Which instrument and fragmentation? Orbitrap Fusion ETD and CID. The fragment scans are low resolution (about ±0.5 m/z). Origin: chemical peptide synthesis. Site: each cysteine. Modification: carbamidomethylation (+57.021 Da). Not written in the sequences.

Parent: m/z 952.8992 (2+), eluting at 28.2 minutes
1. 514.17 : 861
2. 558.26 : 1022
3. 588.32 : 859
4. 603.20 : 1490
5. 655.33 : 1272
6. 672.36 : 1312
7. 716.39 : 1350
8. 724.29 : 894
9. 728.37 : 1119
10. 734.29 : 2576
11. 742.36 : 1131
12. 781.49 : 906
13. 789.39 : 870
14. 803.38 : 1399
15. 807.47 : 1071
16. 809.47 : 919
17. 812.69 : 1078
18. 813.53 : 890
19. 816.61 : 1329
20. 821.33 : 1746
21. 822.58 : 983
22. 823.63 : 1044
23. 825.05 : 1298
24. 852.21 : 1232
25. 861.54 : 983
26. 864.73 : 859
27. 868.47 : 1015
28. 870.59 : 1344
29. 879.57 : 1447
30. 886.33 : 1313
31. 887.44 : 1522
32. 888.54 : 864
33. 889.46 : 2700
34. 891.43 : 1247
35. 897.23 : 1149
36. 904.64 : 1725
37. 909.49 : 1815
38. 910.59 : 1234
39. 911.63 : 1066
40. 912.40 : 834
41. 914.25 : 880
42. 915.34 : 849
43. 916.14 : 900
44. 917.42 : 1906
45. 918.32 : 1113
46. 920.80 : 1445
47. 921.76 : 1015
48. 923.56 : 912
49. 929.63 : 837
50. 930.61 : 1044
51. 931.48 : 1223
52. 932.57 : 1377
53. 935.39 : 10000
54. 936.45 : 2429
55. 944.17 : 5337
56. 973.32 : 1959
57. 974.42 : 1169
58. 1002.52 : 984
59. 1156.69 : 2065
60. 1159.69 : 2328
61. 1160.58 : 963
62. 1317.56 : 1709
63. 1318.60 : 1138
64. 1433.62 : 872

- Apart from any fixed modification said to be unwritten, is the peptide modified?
  None to report.

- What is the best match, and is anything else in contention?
  ICQADGTWSGSSPHCIE
Reliability: firm, 99%

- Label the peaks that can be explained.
  944.17 → precursor-H2O++
1159.69 → y10+
973.32 → y9+
1317.56 → y12+
932.57 → b8+
816.61 → y15++
886.33 → y8+
655.33 → y5+
974.42 → y9+ isotope
1318.60 → y12+ isotope
742.36 → y6+
728.37 → b7-H2O+
558.26 → y4+
1160.58 → y10+ isotope
724.29 → y6-H2O+
588.32 → b5+

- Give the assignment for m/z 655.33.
  The signal at m/z 655.33 corresponds to y5+, namely the last 5 residues (PHCIE), charge 1+.